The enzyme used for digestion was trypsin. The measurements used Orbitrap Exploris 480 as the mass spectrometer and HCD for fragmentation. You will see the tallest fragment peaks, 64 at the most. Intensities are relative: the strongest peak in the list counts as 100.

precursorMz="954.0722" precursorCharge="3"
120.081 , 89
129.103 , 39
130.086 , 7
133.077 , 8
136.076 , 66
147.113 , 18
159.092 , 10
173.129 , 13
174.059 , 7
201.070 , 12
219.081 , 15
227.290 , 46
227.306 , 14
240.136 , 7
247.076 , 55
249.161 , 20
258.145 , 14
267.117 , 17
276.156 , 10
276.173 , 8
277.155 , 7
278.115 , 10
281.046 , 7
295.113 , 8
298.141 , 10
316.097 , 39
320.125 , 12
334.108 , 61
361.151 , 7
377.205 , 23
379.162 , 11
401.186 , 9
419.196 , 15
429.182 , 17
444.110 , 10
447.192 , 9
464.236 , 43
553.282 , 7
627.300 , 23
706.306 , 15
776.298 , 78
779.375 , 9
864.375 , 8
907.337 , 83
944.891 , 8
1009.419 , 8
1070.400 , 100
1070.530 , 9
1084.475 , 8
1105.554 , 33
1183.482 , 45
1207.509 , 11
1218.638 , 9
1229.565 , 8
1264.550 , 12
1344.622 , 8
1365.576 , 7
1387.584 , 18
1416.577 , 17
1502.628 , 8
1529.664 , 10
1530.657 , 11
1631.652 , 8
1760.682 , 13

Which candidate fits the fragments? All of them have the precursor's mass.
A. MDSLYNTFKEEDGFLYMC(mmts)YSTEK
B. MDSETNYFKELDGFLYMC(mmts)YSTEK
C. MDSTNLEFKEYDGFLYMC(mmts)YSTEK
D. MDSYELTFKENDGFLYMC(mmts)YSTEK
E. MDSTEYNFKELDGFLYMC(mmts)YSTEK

Option A, MDSLYNTFKEEDGFLYMC(mmts)YSTEK. b and y ions with a match: 19 for A, 14 for B, 14 for C, 14 for D and 14 for E.

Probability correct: 0.90
Peak assignments:
1070.400: y8
120.081: Imm-F
907.337: y7
776.298: y6
136.076: Imm-Y
334.108: b3
247.076: b2
1183.482: y9
464.236: y4
316.097: b3-H2O
129.103: y1-H2O
627.300: y5
377.205: y3
249.161: int(LY-CO)
1387.584: y11
147.113: y1
267.117: int(YM-CO)
429.182: b4-H2O
219.081: a2
419.196: a4
258.145: y2-H2O
1760.682: y14
320.125: int(DGF)
1530.657: b13
1207.509: y19++
379.162: int(YNT)
276.156: y2
444.110: int(YMC(mmts))
278.115: int(YN)
447.192: b4
1631.652: y13
1009.419: y16-H2O++
295.113: int(YM)
276.173: int(FK)
944.891: y15++
1229.565: b10
277.155: int(LY)
130.086: y1-NH3
361.151: int(YNT-H2O)
281.046: int(MC(mmts))